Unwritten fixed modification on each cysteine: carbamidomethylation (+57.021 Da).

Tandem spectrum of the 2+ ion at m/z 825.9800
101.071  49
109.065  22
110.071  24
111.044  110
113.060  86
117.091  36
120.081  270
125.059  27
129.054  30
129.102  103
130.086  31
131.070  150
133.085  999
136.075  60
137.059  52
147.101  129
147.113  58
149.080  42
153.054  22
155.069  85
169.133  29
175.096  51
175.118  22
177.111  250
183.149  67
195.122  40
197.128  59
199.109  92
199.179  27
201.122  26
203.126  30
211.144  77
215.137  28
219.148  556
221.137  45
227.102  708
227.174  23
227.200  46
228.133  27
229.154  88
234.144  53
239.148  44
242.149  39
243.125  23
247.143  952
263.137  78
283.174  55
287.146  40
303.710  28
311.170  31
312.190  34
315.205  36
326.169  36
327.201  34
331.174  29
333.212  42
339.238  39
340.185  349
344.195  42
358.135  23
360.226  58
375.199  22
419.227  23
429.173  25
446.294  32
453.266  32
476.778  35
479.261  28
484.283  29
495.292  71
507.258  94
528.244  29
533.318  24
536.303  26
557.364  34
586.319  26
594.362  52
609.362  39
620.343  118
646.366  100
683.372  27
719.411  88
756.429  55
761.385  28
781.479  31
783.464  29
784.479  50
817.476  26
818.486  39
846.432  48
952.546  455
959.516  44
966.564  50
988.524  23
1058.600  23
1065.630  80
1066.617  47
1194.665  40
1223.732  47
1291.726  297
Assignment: FVIPEIPVFYIVSK 99%
Formula: C84H127N15O19 | Monoisotopic mass: 1649.9433 Da | Explained intensity: 46% | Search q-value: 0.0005
Fragment ions: 120.081 is immonium F, 129.102 is y1-H2O, 130.086 is y1-NH3, 136.075 is immonium Y, 147.113 is y1, 219.148 is a2, 234.144 is y2, 247.143 is b2, 315.205 is y3-H2O, 333.212 is y3, 340.185 is internal IPE, 344.195 is internal PVF, 360.226 is b3, 446.294 is y4, 453.266 is internal IPEI, 476.778 is y8 2+, 507.258 is internal PVFY, 533.318 is y9 2+, 536.303 is internal PEIPV, 586.319 is b5, 609.362 is y5, 620.343 is internal PVFYI, 646.366 is y11 2+, 683.372 is internal PEIPVF, 719.411 is internal PVFYIV, 756.429 is y6, 952.546 is y8, 1065.630 is y9, 1194.665 is y10, 1291.726 is y11

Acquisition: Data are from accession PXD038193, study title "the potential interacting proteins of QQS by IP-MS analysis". The sample was taken from Arabidopsis thaliana. Sample conditions: material: anthers; time: flower stage 12-15; genotype: QQS overexpression (35S:QQS-Flag); extract: anti-FLAG immunoprecipitation. For digestion, trypsin was used. The fragmentation method was HCD, and the measurements were made on LTQ.